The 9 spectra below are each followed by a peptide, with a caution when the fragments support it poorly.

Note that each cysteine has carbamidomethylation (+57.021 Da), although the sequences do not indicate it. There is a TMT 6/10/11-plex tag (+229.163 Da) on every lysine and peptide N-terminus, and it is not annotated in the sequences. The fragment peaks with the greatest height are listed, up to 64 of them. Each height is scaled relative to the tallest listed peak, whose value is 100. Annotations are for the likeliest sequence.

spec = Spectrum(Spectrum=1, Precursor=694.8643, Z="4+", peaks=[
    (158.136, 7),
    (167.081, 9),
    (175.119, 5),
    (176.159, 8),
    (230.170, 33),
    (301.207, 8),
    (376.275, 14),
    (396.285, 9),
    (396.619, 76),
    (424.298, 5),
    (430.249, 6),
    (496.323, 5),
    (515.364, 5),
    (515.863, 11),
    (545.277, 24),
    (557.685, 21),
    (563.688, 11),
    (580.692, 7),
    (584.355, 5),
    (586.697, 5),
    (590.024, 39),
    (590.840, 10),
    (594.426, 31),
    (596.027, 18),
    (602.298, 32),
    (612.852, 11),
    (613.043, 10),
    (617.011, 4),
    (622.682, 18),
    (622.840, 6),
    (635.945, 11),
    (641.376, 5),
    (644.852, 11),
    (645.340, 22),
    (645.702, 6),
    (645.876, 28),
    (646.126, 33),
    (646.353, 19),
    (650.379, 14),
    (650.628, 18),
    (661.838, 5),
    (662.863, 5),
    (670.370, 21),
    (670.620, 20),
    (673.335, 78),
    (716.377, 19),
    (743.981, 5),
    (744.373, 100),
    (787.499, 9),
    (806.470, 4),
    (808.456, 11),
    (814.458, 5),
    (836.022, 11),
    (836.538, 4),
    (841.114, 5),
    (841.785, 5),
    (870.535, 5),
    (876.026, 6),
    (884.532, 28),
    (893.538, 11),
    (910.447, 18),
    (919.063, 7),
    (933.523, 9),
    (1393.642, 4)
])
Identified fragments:
y1 376.28
y4^2 594.43
y4^3 396.62
b1 301.21
b2 430.25
b3 545.28
b4 602.30
b5 673.34
b6 744.37
y5-H3PO4^2 635.95
y7-H3PO4^2 743.98
y8-H3PO4^2 787.50
y9-H3PO4^2 836.02
b8-H3PO4 910.45
a5 645.34
a6 716.38
parent-H3PO4^4 670.37
whole tag 230.17
parent-H3PO4^4 13C 670.62
Rank 1: AEDGAAPS(+79.97)PSSET(+79.97)PKKK (prob. 0.95)
Mods: phosphorylation on S8 and phosphorylation on T13
Mass error: +0.5 ppm
Bonds covered: 8 of 16
Species: Rattus norvegicus
Order not fixed by the main ion series: P7-T13, P14-K16

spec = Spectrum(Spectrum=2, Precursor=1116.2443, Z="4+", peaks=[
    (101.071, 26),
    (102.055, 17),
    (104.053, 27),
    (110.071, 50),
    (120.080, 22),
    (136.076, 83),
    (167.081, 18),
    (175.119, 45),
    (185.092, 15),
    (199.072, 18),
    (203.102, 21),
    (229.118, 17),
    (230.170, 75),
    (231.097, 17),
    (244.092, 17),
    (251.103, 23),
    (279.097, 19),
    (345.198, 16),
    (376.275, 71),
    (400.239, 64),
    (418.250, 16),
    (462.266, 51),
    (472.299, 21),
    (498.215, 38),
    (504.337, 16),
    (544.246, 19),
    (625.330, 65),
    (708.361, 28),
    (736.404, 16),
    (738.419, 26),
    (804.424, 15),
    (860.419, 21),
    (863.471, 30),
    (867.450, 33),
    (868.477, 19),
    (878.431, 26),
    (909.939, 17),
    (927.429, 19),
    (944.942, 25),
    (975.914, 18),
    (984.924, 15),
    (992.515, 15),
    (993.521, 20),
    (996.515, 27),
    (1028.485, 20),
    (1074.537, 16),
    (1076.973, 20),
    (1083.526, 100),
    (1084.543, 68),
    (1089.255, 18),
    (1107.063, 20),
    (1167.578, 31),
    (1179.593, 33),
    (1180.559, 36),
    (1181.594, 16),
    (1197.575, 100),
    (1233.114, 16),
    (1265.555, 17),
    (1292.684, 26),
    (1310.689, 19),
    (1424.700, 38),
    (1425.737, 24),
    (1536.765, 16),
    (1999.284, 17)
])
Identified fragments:
y1 175.12
y4 462.27
y5 625.33
y6 738.42
y7 867.45
y8 996.52
y9 1083.53
y10 1197.58
y12 1424.70
b2 498.22
b4 708.36
b21^2 1265.56
y10-NH3 1180.56
b2-H3PO4 400.24
b6-H3PO4 878.43
b16-H3PO4^2 944.94
b16-H2O^2 984.92
b18-H2O^2 1076.97
SP-H2O internal 167.08
SP internal 185.09
TE-CO internal 203.10
LD internal 229.12
TE internal 231.10
EN internal 244.09
YS internal 251.10
DY internal 279.10
PSMLD internal 544.25
E immonium 102.06
M immonium 104.05
H immonium 110.07
Y immonium 136.08
whole tag 230.17
Rank 1: TS(+79.97)PLTS(+79.97)PTNCSHGGLSPSMLDYDTENLNSEEIYSSLR (prob. 0.65); alternatively TS(+79.97)PLT(+79.97)SPTNCSHGGLSPSMLDYDTENLNSEEIYSSLR (prob. 0.10); alternatively T(+79.97)SPLTS(+79.97)PTNCSHGGLSPSMLDYDTENLNSEEIYSSLR (prob. 0.05)

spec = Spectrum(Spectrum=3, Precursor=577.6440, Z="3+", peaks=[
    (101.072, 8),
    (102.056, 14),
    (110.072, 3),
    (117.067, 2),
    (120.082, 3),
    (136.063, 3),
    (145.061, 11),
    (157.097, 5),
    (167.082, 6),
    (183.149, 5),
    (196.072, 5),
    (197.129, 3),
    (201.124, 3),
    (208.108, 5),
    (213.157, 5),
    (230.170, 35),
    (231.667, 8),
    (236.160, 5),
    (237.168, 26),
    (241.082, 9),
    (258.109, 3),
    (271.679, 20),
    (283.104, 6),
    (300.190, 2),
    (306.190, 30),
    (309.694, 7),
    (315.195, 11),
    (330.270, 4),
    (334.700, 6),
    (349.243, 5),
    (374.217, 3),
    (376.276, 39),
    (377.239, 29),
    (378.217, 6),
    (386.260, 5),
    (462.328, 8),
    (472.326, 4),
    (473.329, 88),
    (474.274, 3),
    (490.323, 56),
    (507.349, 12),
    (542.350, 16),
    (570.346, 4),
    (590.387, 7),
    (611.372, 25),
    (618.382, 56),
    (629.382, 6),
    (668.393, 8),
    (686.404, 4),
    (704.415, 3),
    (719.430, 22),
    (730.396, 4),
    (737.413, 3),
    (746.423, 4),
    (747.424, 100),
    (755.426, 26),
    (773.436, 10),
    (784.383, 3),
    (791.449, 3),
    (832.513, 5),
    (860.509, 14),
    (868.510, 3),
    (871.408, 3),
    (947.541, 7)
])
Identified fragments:
y1 376.28
y2 473.33
y2^2 237.17
y5 784.38
y6 871.41
b1 377.24
b2 490.32
b3 618.38
b4 747.42
b5 860.51
b6 947.54
y3-H3PO4 542.35
y3-H3PO4^2 271.68
y4-H3PO4 629.38
y4-H3PO4^2 315.20
y5-H3PO4 686.40
y6-H3PO4 773.44
b4-NH3 730.40
a1 349.24
a2 462.33
a3 590.39
a4 719.43
a5 832.51
SG-CO internal 117.07
SG internal 145.06
LS internal 201.12
QE internal 258.11
Q immonium 101.07
E immonium 102.06
F immonium 120.08
whole tag 230.17
Rank 1: FIQELSGSS(+79.97)PK (prob. 0.99)
Mods: phosphorylation on S9
Mass error: +2.6 ppm
Bonds covered: 8 of 10
Species: Rattus norvegicus
Order not fixed by the main ion series: G7-S9

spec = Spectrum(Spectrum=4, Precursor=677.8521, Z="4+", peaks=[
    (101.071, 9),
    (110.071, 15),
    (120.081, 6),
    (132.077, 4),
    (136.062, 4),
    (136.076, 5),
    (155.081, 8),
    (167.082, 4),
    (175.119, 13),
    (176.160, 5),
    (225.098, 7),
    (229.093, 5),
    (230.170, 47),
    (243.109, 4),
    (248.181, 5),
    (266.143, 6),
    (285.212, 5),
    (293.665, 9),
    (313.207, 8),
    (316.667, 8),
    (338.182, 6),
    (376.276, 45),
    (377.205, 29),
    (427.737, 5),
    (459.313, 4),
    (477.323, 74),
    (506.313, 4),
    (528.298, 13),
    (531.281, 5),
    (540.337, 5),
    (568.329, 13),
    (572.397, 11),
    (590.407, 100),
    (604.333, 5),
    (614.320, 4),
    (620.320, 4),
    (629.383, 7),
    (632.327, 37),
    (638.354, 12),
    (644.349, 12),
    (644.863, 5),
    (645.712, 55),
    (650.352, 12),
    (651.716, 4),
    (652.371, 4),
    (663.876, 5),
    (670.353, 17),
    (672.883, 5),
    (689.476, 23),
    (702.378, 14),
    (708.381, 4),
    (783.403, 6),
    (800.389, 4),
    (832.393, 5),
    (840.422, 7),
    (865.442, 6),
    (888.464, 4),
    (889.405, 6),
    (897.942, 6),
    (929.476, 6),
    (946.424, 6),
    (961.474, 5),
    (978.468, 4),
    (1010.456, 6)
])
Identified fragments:
y1 376.28
y2 477.32
y3 590.41
y4 689.48
b1 377.21
b3 531.28
b4 632.33
b14^2 832.39
b15^2 889.41
b16^2 946.42
b17^2 1010.46
y2-H2O 459.31
y3-H2O 572.40
b4-CH4SO 568.33
b4-H2O 614.32
b12-H3PO4^2 670.35
b14-H3PO4^2 783.40
b15-H3PO4^2 840.42
b17-H3PO4^2 961.47
a4 604.33
PG internal 155.08
NN internal 229.09
NQ internal 243.11
Q immonium 101.07
whole tag 230.17
Rank 1: M(+15.99)PGTPGTGGRLS(+79.97)PENNQVLTK (prob. 0.85); alternatively M(+15.99)PGTPGT(+79.97)GGRLSPENNQVLTK (prob. 0.10)
Mods: oxidation on M1 and phosphorylation on S12
Mass error: +0.8 ppm
Bonds covered: 10 of 20
Species: Rattus norvegicus
Order not fixed by the main ion series: P2-G3, P5-E14

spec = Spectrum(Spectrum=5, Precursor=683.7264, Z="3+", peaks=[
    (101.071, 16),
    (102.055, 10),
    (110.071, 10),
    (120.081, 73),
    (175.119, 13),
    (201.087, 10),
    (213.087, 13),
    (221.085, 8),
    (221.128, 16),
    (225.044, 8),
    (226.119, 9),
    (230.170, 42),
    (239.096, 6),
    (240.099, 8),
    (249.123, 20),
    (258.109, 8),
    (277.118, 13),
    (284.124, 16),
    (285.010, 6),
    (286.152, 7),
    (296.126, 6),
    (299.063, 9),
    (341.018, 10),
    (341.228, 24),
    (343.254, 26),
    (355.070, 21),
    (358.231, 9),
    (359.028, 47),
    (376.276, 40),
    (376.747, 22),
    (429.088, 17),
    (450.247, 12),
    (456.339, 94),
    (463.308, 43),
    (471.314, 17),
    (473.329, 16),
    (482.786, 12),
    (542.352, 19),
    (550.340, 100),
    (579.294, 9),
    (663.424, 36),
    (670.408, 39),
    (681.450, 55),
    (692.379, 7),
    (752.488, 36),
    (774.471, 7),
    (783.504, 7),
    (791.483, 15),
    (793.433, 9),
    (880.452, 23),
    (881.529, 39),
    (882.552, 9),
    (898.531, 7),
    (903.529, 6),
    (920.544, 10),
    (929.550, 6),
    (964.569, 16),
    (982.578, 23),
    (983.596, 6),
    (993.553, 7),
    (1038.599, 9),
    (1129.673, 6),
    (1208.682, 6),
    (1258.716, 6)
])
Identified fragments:
y1 376.28
y2 463.31
y3 550.34
y4 663.42
y5 791.48
b1 343.25
b2 456.34
b4 681.45
b5 752.49
b6 881.53
b7 982.58
b7-H2O 964.57
AE internal 201.09
TF-CO internal 221.13
PQ internal 226.12
EQ-H2O internal 240.10
TF internal 249.12
EQ internal 258.11
FE internal 277.12
Q immonium 101.07
E immonium 102.06
F immonium 120.08
whole tag 230.17
Rank 1: LLPQAETFEQLSSK (prob. 0.99)
Mods: only the fixed ones
Mass error: +0.7 ppm
Bonds covered: 11 of 13
Species: Rattus norvegicus
Order not fixed by the main ion series: P3-Q4, F8-E9

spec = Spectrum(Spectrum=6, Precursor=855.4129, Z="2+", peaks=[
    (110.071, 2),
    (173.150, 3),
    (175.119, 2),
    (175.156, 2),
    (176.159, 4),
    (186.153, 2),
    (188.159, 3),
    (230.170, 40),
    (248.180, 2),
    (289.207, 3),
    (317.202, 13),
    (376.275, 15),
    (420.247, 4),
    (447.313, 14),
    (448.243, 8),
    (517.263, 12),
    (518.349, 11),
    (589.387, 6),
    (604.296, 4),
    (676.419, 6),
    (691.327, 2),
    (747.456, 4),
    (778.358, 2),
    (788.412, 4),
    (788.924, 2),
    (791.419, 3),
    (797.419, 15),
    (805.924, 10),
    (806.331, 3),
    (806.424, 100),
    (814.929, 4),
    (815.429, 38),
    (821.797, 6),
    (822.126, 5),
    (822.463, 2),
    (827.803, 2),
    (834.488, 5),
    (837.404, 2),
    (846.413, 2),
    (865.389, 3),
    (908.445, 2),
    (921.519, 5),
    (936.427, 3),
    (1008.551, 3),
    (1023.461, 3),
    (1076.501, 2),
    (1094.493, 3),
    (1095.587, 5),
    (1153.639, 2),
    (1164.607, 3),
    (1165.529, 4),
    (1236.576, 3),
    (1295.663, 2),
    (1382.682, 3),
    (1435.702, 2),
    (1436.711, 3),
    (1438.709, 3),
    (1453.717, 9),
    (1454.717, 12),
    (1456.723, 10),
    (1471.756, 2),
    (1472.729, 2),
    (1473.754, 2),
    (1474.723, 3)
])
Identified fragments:
y1 376.28
y2 447.31
y3 518.35
y4 589.39
y5 676.42
y6 747.46
y7 834.49
y8 921.52
y9 1008.55
y10 1095.59
b1 317.20
b2 448.24
y11-H3PO4 1164.61
b3-H3PO4 517.26
b4-H3PO4 604.30
b5-H3PO4 691.33
b6-H3PO4 778.36
b7-H3PO4 865.39
b8-H3PO4 936.43
b9-H3PO4 1023.46
b10-H3PO4 1094.49
b11-H3PO4 1165.53
b12-H3PO4 1236.58
a1 289.21
a2 420.25
parent-H3PO4^2 806.42
parent-H2O^2 846.41
whole tag 230.17
Rank 1: SMS(+79.97)SSSSASAAAK (prob. 0.98)
Mods: phosphorylation on S3
Mass error: +0.2 ppm
Bonds covered: 12 of 12
Species: Rattus norvegicus
Order not fixed by the main ion series: none

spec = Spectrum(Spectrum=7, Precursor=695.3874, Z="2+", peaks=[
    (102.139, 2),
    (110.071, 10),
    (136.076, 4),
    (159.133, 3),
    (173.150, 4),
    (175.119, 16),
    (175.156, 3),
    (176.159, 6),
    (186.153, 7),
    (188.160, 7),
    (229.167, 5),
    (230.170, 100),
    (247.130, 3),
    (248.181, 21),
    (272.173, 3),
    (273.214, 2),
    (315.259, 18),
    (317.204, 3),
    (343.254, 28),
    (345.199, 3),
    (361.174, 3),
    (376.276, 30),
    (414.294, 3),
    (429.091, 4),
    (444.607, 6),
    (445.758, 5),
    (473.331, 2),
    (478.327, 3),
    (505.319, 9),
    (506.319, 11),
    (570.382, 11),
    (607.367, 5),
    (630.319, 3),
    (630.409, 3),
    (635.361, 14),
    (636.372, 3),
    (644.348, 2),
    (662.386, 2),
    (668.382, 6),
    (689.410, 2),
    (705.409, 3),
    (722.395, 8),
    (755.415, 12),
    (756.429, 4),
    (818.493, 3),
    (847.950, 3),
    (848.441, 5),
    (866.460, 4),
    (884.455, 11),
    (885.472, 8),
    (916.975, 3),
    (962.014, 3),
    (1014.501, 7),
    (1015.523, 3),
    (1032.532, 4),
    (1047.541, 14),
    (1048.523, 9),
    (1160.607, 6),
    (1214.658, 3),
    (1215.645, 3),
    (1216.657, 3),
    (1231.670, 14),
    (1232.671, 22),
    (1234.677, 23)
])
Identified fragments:
y1 376.28
y2 505.32
y3 668.38
y4 755.42
y5 884.46
b1 343.25
b2 506.32
b3 635.36
b4 722.40
b6 1014.50
a1 315.26
a2 478.33
a3 607.37
Y immonium 136.08
whole tag 230.17
Rank 1: LYESYEK (prob. 0.99)
Mods: only the fixed ones
Mass error: +0.7 ppm
Bonds covered: 6 of 6
Species: Rattus norvegicus
Order not fixed by the main ion series: none

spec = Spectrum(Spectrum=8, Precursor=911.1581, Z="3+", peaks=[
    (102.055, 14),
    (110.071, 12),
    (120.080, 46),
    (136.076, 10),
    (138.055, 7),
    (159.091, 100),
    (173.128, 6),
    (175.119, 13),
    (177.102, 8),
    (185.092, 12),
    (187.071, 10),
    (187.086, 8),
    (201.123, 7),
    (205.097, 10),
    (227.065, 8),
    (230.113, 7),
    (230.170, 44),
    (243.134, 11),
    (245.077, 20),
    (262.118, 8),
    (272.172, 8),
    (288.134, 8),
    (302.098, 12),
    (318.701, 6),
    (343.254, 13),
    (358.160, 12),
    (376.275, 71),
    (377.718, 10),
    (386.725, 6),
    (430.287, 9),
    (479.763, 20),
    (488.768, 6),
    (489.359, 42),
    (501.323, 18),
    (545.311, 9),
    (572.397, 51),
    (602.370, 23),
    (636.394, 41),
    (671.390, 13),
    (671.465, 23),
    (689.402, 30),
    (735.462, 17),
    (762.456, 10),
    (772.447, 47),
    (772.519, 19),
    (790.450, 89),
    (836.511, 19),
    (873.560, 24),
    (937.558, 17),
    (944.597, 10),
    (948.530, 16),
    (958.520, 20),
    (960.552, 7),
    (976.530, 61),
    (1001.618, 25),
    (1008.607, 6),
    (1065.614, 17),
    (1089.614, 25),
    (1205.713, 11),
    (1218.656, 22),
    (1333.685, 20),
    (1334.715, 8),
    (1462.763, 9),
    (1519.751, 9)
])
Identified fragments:
y1 376.28
y2 489.36
y3 636.39
y3^2 318.70
y4 735.46
y5 836.51
y6 937.56
y8 1065.61
b1 343.25
b2 430.29
b3 501.32
b4 602.37
b5 689.40
b6 790.45
b7 976.53
b8 1089.61
b9 1218.66
b10 1333.69
b12 1519.75
y3-CH4SO 572.40
y4-CH4SO 671.47
y6-CH4SO 873.56
y7-CH4SO 944.60
y8-CH4SO 1001.62
y10-CH4SO 1205.71
b5-H2O 671.39
b6-H2O 772.45
b7-H2O 958.52
a6 762.46
a7 948.53
TV-CO internal 173.13
GF-CO internal 177.10
EG internal 187.07
TV internal 201.12
GF internal 205.10
ED-H2O internal 227.07
GAT internal 230.11
LE internal 243.13
ED internal 245.08
GFG internal 262.12
TW internal 288.13
DEG internal 302.10
LED internal 358.16
E immonium 102.06
F immonium 120.08
W immonium 159.09
whole tag 230.17
Rank 1: LSATSTWLEDEGFGATTVM(+15.99)LK (prob. 0.90)
Mods: oxidation on M19
Mass error: +12.2 ppm
Bonds covered: 18 of 20
Species: Rattus norvegicus
Order not fixed by the main ion series: E11-G12, G14-A15

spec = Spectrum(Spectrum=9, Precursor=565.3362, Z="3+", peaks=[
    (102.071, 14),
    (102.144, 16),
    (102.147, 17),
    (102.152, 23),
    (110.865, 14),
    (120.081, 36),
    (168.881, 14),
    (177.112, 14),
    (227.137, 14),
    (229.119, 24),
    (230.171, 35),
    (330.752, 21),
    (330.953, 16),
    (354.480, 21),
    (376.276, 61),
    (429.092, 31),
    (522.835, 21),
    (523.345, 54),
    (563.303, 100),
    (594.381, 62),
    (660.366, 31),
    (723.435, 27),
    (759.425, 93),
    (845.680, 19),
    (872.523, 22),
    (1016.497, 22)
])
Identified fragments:
y1 376.28
y2 523.35
y3 594.38
b3 563.30
b5 759.43
VE internal 229.12
F immonium 120.08
whole tag 230.17
Rank 1: DFAPVIVEAFK (prob. 0.99)
Mods: only the fixed ones
Mass error: +0.7 ppm
Bonds covered: 5 of 10
Species: Rattus norvegicus
Order not fixed by the main ion series: D1-A3, P4-V5, I6-E8

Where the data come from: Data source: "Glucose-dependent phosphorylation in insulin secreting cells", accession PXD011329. Sampled organism(s): Rattus norvegicus. Cleavage enzyme: trypsin. Instrument: LTQ Orbitrap Elite.